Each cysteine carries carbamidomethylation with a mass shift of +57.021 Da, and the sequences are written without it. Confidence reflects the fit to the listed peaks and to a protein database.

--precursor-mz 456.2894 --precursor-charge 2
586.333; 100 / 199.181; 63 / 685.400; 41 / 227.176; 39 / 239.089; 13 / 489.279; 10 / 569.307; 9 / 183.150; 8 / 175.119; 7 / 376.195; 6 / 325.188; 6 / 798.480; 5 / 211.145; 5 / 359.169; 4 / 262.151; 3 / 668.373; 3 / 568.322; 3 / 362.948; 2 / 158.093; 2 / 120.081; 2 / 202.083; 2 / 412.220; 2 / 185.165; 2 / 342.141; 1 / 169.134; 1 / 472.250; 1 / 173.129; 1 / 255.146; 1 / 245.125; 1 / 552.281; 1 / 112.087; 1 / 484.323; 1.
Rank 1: LGKPLIDR
ID confidence: probable
Calculated mass: 910.5600 Da; Precursor mass error: +4.7 ppm; Intensity explained: 5%; Bond coverage: 2 of 7; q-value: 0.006
Peak identities: 112.087 -> R-NH3 immonium, 158.093 -> y1-NH3, 175.119 -> y1, 798.480 -> y7

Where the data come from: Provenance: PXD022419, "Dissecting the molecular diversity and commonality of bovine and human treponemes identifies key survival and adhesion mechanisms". The sample: material: cell pellet. Protein cleavage by trypsin. The spectra were recorded on Q Exactive.